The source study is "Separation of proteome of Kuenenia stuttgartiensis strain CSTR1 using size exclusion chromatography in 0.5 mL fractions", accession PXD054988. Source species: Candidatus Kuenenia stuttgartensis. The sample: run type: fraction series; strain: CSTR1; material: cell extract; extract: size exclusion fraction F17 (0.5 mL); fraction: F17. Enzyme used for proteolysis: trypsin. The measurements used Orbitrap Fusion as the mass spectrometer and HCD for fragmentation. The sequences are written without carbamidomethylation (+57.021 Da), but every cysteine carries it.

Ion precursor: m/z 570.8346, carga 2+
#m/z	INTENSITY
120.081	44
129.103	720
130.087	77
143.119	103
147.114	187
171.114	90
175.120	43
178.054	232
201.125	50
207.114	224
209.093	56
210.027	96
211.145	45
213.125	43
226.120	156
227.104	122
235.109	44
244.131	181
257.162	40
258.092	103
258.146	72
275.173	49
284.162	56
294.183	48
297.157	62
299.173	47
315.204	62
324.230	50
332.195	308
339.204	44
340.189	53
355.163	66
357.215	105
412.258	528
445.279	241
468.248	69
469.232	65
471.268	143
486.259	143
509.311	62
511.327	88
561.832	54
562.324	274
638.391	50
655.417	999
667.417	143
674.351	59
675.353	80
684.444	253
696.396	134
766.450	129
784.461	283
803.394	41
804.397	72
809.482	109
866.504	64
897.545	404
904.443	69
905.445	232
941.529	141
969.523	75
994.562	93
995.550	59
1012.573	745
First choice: KDIEPILGQK
Reliability: 0.99
Other possibilities: none
PTMs: none | Chemical formula: C51H89N13O16 | Calculated monoisotopic mass: 1139.6550 Da | Precursor mass error: -0.3 ppm | Explained intensity: 73% | Order not shown by the fragments: P5-I6
Marked peaks: 129.103 y1-H2O | 130.087 y1-NH3 | 143.119 int LG-CO | 147.114 y1 | 171.114 int LG | 211.145 int PI | 226.120 b2-H2O | 227.104 b2-NH3 | 244.131 b2 | 257.162 y2-H2O | 258.146 y2-NH3 | 275.173 y2 | 299.173 int LGQ | 324.230 int PIL | 332.195 y3 | 339.204 b3-H2O | 340.189 b3-NH3 | 357.215 b3 | 412.258 int ILGQ | 445.279 y4 | 468.248 b4-H2O | 469.232 b4-NH3 | 486.259 b4 | 509.311 int PILGQ | 561.832 p-H2O++ | 562.324 p-NH3++ | 638.391 y6-NH3 | 655.417 y6 | 696.396 b6 | 766.450 y7-H2O | 784.461 y7 | 809.482 b7 | 866.504 b8 | 897.545 y8 | 994.562 b9 | 995.550 y9-NH3 | 1012.573 y9